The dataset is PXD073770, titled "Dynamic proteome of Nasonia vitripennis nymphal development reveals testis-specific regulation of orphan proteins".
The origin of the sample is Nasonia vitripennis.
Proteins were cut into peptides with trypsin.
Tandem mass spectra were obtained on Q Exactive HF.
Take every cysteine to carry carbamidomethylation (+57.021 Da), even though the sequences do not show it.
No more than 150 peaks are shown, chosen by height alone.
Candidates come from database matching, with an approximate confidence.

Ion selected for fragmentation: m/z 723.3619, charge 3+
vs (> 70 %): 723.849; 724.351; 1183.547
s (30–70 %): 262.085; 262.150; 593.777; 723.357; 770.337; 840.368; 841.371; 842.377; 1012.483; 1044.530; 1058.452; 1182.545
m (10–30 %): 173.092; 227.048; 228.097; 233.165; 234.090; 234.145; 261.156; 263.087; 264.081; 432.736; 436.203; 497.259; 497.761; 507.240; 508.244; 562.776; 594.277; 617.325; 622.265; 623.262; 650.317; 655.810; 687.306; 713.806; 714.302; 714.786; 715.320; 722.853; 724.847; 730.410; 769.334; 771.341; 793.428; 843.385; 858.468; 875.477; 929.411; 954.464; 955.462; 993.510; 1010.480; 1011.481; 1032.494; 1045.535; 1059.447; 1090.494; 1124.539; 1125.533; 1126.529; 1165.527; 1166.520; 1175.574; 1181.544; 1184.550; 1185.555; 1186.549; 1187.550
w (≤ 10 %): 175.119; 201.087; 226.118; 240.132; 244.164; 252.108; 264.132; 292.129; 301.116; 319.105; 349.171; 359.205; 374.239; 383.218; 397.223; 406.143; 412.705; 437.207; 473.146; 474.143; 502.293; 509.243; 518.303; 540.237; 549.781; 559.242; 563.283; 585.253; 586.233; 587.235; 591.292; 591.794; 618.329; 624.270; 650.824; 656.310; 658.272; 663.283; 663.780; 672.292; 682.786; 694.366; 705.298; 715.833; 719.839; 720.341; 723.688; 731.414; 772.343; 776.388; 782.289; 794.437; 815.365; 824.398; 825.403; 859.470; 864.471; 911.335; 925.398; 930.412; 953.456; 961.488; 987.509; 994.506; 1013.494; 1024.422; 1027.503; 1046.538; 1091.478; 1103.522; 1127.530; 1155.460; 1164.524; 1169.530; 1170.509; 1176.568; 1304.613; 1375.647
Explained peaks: [(261.16, "y2 +NK"), (374.24, "y3 +L"), (502.29, "y4 +Q"), (617.33, "y5 +D"), (730.41, "y6 +I"), (858.47, "y7 +Q"), (987.51, "y8 +E"), (1044.53, "y9 +G"), (1175.57, "y10 +M"), (1304.61, "y11 +E"), (1375.65, "y12 +A"), (694.37, "b6"), (793.43, "b7 +V"), (397.22, "b7 2+"), (864.47, "b8 +A"), (432.74, "b8 2+"), (993.51, "b9 +E"), (497.26, "b9 2+"), (1124.54, "b10 +M"), (562.78, "b10 2+"), (591.29, "b11 2+ +G"), (655.81, "b12 2+ +E"), (719.84, "b13 2+ +Q"), (776.39, "b14 2+ +I"), (954.46, "b17 2+ +DQL"), (1011.48, "b18 2+ +N"), (1027.50, "y9-NH3"), (723.36, "p 3+"), (301.12, "int(NDA)"), (497.76, "b9 2+ 13C"), (563.28, "b10 2+ 13C"), (591.79, "b11 2+ 13C"), (618.33, "y5 13C"), (656.31, "b12 2+ 13C"), (720.34, "b13 2+ 13C"), (723.69, "p 3+ 13C"), (731.41, "y6 13C"), (794.44, "b7 13C"), (859.47, "y7 13C"), (994.51, "b9 13C"), (1045.54, "y9 13C"), (1046.54, "y9 13C2"), (1125.53, "b10 13C"), (1126.53, "b10 13C2"), (1127.53, "b10 13C3"), (1176.57, "y10 13C")]
Possible peptides: {"KKHNDAVAEMGEQIDQLNK": 0.99}
Mods: none
Monoisotopic mass: 2167.0692 Da
Precursor mass error: -2.4 ppm
Intensity explained: 26%
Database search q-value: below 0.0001
Order taken from the database: K1-A6
Looks chimeric with: TCGNGLAFDASDSK [z=2] - y2 234.15, b2 262.09, b3 319.11, y3 349.17, y4 436.20, y5 507.24, y6 622.27, y7 769.33, y8 840.37, y9 953.46, y10 1010.48, y12 1181.54